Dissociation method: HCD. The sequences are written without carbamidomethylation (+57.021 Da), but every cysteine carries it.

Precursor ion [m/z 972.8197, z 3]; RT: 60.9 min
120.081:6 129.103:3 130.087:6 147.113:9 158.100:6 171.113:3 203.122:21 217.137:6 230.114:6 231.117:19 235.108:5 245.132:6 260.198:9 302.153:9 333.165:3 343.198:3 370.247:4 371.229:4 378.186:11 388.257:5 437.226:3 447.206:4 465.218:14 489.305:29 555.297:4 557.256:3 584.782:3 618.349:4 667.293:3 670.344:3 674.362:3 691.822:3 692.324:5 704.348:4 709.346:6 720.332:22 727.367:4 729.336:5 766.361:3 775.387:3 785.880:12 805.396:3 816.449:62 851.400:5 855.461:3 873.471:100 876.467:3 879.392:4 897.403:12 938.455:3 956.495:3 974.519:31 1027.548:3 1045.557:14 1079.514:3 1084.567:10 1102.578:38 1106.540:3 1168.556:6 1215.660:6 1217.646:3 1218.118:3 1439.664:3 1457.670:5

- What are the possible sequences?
  MVFSPFGMSLAMTGLMLGATGPTETQIK
ID confidence: 0.99

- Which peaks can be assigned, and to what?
  y_8 (873.471), y_7 (816.449), y_11 (1102.578), y_9 (974.519), y_4 (489.305), a_2 (203.122), b_2 (231.117), b_4 (465.218), y_10 (1045.557), b_8 (897.403), b_3 (378.186), y_11-H2O (1084.567), y_1 (147.113), PFG internal (302.153), y_2 (260.198), y_12 (1215.660), y_1-NH3 (130.087), LM internal (245.132), Imm-F (120.081), b_11 (1168.556), b_6 (709.346), TQ internal (230.114), LM-CO internal (217.137), y_3 (388.257), FS internal (235.108), b_14 (1457.670), y_5 (618.349), b_4-H2O (447.206), y_3-NH3 (371.229), b_8-H2O (879.392), y_3-H2O (370.247), b_7 (766.361), y_1-H2O (129.103), a_4 (437.226), TQI internal (343.198), y_24-NH3^2 (1218.118), y_8-H2O (855.461), y_10-H2O (1027.548), PTETQI internal (670.344), PTETQ internal (557.256), b_10-H2O (1079.514), b_14-H2O (1439.664), GL internal (171.113)

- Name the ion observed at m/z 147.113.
  The ion y_1 accounts for m/z 147.113: the last residue (K), charge 1+.

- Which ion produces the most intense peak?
  Assignment for m/z 873.471: y_8, i.e. the last 8 residues (GPTETQIK), charge 1+.

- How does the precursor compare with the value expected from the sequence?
  Theoretical m/z = 972.8174, thus error = +2.3 ppm.

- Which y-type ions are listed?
  y1, y2, y3, y4, y5, y7, y8, y9, y10, y11 and y12.